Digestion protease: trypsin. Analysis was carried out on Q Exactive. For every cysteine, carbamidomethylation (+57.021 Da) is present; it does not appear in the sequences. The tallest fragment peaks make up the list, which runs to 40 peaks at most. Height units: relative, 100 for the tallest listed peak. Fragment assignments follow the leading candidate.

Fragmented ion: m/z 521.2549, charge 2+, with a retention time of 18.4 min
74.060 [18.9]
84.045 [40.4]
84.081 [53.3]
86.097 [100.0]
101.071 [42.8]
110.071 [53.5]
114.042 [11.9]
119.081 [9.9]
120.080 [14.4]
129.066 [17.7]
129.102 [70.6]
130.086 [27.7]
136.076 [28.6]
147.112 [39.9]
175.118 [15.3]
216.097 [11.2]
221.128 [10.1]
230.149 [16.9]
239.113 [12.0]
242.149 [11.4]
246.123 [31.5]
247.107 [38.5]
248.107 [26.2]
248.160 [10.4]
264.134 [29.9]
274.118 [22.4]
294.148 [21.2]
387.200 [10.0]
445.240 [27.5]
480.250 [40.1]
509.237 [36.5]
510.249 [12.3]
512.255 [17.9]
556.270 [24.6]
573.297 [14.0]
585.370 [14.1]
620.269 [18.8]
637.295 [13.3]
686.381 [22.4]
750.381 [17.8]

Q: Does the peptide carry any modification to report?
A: Yes, as follows: oxidation on M7.

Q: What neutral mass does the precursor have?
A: 1040.495 Da, calculated as (m/z − 1.00728) × 2.

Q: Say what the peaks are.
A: 147.112 is y1 | 294.148 is y2 | 509.237 is y4 | 637.295 is y5 | 750.381 is y6 | 129.102 is y1-H2O | 130.086 is y1-NH3 | 230.149 is y2-CH4SO | 445.240 is y4-CH4SO | 573.297 is y5-CH4SO | 620.269 is y5-NH3 | 686.381 is y6-CH4SO | 274.118 is b2-H2O | 387.200 is b3-H2O | 101.071 is a1 | 264.134 is a2 | 512.255 is precursor-H2O^2 | 216.097 is QS internal | 242.149 is LQ internal | 84.045 is Q-NH3 immonium | 84.081 is K-NH3 immonium | 86.097 is L/I immonium | 136.076 is Y immonium

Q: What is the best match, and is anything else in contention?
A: QYLQSQM[Oxidation]K
Certainty: 0.99

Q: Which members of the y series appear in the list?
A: y1, y2, y4, y5 and y6.

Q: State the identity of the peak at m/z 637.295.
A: m/z 637.295 is assigned as y5, that is, the last 5 residues (QSQMK), charge 1+.

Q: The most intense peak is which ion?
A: m/z 86.097 is L/I immonium: the immonium ion of leucine or isoleucine.